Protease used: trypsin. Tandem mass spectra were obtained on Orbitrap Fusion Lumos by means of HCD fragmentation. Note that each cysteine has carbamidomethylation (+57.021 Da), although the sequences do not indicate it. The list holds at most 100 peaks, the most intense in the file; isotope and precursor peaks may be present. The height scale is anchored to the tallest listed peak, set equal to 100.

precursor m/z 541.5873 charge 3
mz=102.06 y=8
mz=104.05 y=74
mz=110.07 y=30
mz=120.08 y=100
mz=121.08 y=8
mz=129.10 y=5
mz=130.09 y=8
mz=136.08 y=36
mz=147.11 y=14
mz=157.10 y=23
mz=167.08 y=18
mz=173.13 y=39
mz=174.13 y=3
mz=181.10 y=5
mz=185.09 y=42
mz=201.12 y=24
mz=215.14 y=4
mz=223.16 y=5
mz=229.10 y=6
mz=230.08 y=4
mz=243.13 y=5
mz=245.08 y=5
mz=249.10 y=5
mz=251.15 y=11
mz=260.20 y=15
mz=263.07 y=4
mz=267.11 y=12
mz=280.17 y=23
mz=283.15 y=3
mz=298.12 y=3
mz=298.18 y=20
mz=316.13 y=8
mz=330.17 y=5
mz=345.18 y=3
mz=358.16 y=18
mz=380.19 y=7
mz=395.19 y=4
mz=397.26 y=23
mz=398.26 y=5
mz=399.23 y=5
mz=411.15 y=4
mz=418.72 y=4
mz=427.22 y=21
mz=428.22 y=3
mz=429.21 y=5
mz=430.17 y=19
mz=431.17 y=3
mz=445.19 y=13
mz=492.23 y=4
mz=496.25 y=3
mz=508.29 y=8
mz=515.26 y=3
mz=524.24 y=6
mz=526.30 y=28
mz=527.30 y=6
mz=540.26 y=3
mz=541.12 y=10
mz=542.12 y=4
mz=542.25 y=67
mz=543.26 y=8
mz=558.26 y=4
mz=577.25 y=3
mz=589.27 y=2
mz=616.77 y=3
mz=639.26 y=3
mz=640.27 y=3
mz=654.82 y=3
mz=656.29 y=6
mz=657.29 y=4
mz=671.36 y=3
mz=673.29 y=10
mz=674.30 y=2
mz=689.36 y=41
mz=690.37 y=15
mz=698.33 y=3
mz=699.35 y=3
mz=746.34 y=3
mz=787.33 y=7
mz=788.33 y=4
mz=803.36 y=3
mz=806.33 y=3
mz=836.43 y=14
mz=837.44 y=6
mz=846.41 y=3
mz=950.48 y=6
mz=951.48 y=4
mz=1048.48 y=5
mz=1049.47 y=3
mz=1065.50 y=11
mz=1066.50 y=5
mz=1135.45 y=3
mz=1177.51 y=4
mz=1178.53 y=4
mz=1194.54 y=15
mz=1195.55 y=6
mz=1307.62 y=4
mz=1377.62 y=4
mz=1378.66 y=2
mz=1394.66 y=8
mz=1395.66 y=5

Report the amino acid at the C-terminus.
Lysine, written K.

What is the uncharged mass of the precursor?
1621.740 Da, from (m/z − 1.00728) × 3.

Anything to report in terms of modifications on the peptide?
Negative.

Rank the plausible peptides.
MPSLEDNFYEHLK (confident, 99%)

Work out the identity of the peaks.
102.06 immonium E, 104.05 immonium M, 110.07 immonium H, 120.08 immonium F, 121.08 immonium F isotope, 129.10 y1-H2O+, 130.09 y1-NH3+, 136.08 immonium Y, 147.11 y1+, 157.10 internal-PS-CO, 167.08 internal-PS-H2O, 173.13 internal-SL-CO, 174.13 internal-SL-CO isotope, 185.09 internal-PS, 201.12 internal-SL, 215.14 internal-LE-CO, 223.16 internal-HL-CO, 229.10 b2+, 230.08 internal-DN, 243.13 internal-LE, 245.08 internal-ED, 249.10 internal-EH-H2O, 251.15 internal-HL, 260.20 y2+, 267.11 internal-EH, 280.17 internal-PSL-H2O, 298.12 b3-H2O+, 298.18 internal-PSL, 316.13 b3+, 330.17 internal-SLE, 345.18 y5++, 358.16 internal-LED, 380.19 internal-EHL, 397.26 y3+, 398.26 y3+ isotope, 418.72 y6++, 427.22 internal-PSLE, 428.22 internal-PSLE isotope, 429.21 b4+, 430.17 internal-YEH, 445.19 internal-SLED, 508.29 y4-H2O+, 526.30 y4+, 527.30 y4+ isotope, 542.25 internal-PSLED, 543.26 internal-YEHL, 558.26 b5+, 589.27 y9-NH3++, 656.29 internal-PSLEDN, 657.29 internal-PSLEDN isotope, 671.36 y5-H2O+, 673.29 b6+, 674.30 b6+ isotope, 689.36 y5+, 690.37 y5+ isotope, 787.33 b7+, 788.33 b7+ isotope, 836.43 y6+, 837.44 y6+ isotope, 950.48 y7+, 951.48 y7+ isotope, 1048.48 y8-NH3+, 1065.50 y8+, 1066.50 y8+ isotope, 1177.51 y9-NH3+, 1178.53 y9-NH3+ isotope, 1194.54 y9+, 1195.55 y9+ isotope, 1307.62 y10+, 1377.62 y11-NH3+, 1394.66 y11+, 1395.66 y11+ isotope

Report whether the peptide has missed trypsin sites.
The peptide contains none.

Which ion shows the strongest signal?
The annotation at m/z 120.08 is immonium F, which stands for the immonium ion of phenylalanine.